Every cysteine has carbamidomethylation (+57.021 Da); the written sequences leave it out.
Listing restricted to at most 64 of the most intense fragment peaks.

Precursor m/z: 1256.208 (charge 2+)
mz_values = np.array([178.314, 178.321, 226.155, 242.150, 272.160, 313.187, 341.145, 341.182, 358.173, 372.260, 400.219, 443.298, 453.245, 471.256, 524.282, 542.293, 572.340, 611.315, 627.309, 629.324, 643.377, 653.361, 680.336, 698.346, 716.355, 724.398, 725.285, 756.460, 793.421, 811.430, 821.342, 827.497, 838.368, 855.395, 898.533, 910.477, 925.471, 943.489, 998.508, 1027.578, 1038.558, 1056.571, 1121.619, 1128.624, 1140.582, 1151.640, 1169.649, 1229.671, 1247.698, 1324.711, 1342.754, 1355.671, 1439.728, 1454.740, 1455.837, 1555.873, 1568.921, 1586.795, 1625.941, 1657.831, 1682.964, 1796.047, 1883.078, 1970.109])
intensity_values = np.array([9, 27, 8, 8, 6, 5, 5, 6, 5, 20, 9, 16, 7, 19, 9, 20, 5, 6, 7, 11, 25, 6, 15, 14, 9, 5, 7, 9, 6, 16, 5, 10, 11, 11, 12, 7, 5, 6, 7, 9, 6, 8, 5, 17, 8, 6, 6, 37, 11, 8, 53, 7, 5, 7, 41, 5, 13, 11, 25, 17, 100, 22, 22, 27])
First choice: SALQAASSIGGLILTTEAAIAEAPKK (near certain, 99%)
Monoisotopic mass: 2510.3956 Da
Precursor neutral mass: 2510.401 Da
Order not fixed by the main ion series: S1-L3, P24-K26
Peaks accounted for: 226.155 is int(PK), 242.150 is int(LQ), 272.160 is b3, 313.187 is int(ALQ), 358.173 is int(QAAS), 372.260 is y3, 400.219 is b4, 443.298 is y4, 453.245 is b5-H2O, 471.256 is b5, 524.282 is b6-H2O, 542.293 is b6, 572.340 is y5, 611.315 is b7-H2O, 629.324 is b7, 643.377 is y6, 698.346 is b8-H2O, 716.355 is b8, 756.460 is y7, 811.430 is b9-H2O, 827.497 is y8, 898.533 is y9, 925.471 is b11-H2O, 943.489 is b11, 1027.578 is y10, 1038.558 is b12-H2O, 1056.571 is b12, 1128.624 is y11, 1151.640 is b13-H2O, 1169.649 is b13, 1229.671 is y12, 1247.698 is parent-NH3++, 1342.754 is y13, 1455.837 is y14, 1568.921 is y15, 1625.941 is y16, 1682.964 is y17, 1796.047 is y18, 1883.078 is y19, 1970.109 is y20
Further peaks fit a co-eluting peptide: GQGEQQNIAFDALAAHLATCIVQG, charge 2, m/z 1256.62; its peaks: 855.395 is b8, 998.508 is y9, 1140.582 is y11, 1439.728 is y14, 1586.795 is y15, 1657.831 is y16

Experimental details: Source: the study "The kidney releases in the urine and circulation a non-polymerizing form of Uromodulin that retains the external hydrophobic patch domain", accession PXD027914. Sample conditions: organism: Homo sapiens; method: Orbitrap Fusion Lumos, trypsin digest, EThcD. Digestion: trypsin. Fragmented using HCD.